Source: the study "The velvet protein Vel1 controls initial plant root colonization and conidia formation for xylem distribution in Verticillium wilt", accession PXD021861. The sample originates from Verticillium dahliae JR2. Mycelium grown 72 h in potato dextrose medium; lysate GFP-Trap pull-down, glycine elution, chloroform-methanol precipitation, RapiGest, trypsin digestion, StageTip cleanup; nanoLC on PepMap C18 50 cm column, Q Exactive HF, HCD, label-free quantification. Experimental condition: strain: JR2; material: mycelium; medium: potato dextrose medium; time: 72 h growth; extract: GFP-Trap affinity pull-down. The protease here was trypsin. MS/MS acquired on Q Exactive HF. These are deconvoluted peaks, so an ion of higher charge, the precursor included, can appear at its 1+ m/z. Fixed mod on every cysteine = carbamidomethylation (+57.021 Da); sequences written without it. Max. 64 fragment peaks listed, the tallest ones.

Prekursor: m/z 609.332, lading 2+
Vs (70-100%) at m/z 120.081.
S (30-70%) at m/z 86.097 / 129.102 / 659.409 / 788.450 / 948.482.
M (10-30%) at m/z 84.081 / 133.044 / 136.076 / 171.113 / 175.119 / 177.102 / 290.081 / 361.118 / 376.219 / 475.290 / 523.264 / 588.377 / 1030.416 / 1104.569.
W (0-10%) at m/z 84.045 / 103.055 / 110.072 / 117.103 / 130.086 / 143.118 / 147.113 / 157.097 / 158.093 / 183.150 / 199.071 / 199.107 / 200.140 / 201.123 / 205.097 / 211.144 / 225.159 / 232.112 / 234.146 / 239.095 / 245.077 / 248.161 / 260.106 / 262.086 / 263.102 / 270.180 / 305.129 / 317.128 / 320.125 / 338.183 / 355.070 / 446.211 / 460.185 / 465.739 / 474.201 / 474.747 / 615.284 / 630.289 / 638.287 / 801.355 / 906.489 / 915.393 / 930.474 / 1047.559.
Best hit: LGVCEAIVAGTK
Confidence in the match: 0.99
Formula: C52H92N14O17S
Theoretical neutral mass: 1216.6486 Da
Backbone bonds with an ion: 10 of 11
Neutral mass: 1216.649 Da
Assignments:
* 948.482 = y(9)+
* 659.409 = y(7)+
* 129.102 = y(1)-H2O+
* 86.097 = immonium L/I
* 788.450 = y(8)+
* 376.219 = y(4)+
* 475.290 = y(5)+
* 171.113 = b(2)+
* 361.118 = int(CEA)
* 588.377 = y(6)+
* 1104.569 = y(11)+
* 84.081 = immonium K-NH3
* 133.044 = immonium C(cam)
* 290.081 = int(CE)
* 143.118 = a(2)+
* 474.201 = int(CEAI)
* 147.113 = y(1)+
* 260.106 = int(VC)
* 270.180 = b(3)+
* 1047.559 = y(10)+
* 474.747 = y(9)++
* 630.289 = b(6)+
* 317.128 = int(GVC)
* 130.086 = y(1)-NH3+
* 84.045 = immonium E-H2O
* 157.097 = int(GV)
* 262.086 = int(CE-CO)
* 248.161 = y(2)+
* 460.185 = int(VCEA)
* 465.739 = y(9)-H2O++
* 232.112 = int(VC-CO)
* 930.474 = y(9)-H2O+